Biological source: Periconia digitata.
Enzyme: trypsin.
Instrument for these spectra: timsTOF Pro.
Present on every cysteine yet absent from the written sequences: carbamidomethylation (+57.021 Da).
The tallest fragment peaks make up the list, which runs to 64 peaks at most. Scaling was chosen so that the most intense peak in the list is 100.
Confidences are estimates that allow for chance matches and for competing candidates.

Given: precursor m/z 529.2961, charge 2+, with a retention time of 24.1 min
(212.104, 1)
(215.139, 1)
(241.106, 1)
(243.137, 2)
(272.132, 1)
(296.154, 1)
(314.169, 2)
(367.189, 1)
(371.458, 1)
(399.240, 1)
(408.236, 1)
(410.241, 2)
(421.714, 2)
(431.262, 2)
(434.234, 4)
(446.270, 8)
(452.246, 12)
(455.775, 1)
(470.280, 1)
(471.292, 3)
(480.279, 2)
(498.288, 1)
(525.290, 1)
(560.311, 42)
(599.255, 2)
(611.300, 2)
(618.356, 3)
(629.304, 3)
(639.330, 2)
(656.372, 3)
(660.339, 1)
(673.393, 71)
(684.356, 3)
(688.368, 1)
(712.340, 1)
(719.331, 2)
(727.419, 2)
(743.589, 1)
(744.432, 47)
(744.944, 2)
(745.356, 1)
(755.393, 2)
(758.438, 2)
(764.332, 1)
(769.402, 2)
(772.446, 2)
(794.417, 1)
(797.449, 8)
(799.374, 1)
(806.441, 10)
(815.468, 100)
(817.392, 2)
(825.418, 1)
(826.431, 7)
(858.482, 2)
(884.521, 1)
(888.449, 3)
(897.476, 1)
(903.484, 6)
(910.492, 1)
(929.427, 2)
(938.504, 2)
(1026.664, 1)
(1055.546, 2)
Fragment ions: a2 215.14; b3 314.17; y8 2+ 408.24; y4 446.27; y9-H2O 2+ 455.78; b5-H2O 480.28; b5 498.29; y5 560.31; y6-NH3 656.37; y6 673.39; y7 744.43; y8-H2O 797.45; y8 815.47
Candidate: ELAALNGTLR [almost certain, 99%]
Mass error: -14.3 ppm
Intensity explained: 71%
Backbone bonds with an ion: 5 of 9
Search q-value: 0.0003
Source protein: Branchpoint-bridging protein (PDIGIT_LOCUS6127, A0A9W4UBC2)
Location: 289-298
Order taken from the database: E1-L2, G7-R10